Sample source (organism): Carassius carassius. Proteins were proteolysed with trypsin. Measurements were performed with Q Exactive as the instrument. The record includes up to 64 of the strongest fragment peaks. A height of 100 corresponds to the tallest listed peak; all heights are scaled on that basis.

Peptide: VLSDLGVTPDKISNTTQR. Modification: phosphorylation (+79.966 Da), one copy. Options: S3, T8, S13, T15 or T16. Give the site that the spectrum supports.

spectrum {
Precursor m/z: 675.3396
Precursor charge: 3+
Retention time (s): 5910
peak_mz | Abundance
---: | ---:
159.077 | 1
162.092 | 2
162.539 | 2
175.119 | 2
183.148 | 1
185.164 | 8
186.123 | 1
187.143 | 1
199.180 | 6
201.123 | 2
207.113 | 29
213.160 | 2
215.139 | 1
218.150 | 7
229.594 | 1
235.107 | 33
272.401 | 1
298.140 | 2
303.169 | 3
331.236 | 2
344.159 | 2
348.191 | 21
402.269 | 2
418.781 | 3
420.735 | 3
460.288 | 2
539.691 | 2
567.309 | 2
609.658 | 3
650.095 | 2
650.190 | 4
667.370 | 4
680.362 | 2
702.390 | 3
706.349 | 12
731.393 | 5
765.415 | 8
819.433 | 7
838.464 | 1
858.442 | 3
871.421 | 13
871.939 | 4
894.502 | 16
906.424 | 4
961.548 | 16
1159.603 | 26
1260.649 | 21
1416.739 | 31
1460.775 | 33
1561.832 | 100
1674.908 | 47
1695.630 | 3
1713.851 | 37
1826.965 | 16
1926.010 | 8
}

The evidence from y14^2+ at 765.415, y11 at 1260.649 and y13 at 1416.739 fits S3 and not T8. The signal assigned to y10 at 1159.603, y11 at 1260.649 and y13 at 1416.739 is compatible with S3 and not with S13. It is S3, and not T15, that fits y10 at 1159.603, y11 at 1260.649 and y13 at 1416.739. S3 is the modified position, so the peptide reads VLS[Phospho]DLGVTPDKISNTTQR.

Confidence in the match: 0.99
Fragment ions:
- 175.119: y1
- 185.164: a2
- 213.160: b2
- 567.309: b6-H3PO4
- 680.362: y12^2+
- 706.349: y6
- 765.415: y14^2+
- 819.433: y7
- 906.424: y16^2+
- 1159.603: y10
- 1260.649: y11
- 1416.739: y13
- 1826.965: y17-H3PO4
Probable co-eluting peptide: SFLITGANSGIGKATAMAIAK/3 at m/z 674.71, with y2 218.150, b2 235.107, y3 331.236, b3 348.191, y4 402.269, y10 961.548, y16 1460.775, y17 1561.832, y18 1674.908